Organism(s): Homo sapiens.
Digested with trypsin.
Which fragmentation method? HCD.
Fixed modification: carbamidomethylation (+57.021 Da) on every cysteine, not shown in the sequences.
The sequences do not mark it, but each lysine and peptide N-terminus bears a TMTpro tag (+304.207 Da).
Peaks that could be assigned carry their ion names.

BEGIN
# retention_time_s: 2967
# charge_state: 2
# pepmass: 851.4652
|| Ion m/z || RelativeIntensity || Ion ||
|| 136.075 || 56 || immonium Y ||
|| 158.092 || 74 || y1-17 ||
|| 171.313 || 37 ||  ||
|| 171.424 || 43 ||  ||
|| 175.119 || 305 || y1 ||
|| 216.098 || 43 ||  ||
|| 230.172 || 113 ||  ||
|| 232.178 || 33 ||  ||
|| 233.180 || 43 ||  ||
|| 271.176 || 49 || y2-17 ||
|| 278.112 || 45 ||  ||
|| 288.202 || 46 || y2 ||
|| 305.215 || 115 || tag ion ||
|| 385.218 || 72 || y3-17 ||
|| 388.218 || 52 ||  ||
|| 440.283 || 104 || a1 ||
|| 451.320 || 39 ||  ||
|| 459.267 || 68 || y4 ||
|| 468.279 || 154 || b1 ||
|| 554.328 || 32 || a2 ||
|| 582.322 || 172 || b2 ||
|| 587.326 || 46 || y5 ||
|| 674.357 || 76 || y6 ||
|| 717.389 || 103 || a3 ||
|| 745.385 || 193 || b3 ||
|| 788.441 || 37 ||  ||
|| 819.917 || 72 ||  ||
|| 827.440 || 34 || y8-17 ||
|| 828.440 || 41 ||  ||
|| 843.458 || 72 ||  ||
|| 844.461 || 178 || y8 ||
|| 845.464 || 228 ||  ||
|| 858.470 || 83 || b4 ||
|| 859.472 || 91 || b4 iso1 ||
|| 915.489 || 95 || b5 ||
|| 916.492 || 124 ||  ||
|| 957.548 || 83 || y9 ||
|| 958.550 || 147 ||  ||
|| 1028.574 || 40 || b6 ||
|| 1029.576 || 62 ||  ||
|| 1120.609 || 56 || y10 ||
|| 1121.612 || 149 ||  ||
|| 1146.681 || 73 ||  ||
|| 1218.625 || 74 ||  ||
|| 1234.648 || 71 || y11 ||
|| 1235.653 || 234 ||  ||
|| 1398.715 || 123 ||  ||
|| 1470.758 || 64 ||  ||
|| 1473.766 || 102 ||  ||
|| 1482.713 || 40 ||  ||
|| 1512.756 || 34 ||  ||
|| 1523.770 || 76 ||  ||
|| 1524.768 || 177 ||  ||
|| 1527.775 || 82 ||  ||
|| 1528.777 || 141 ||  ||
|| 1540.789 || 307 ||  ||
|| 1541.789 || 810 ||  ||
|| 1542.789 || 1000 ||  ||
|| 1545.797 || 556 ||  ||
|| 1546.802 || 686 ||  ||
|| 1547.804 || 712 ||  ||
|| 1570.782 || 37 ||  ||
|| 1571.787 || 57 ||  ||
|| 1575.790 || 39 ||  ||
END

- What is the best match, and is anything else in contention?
  YNYIGLSQGNLR
Confidence in the match: 99%

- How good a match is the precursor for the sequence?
  The theoretical m/z is 851.4658, which gives an error of -0.7 ppm.

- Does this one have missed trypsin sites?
  No site was missed.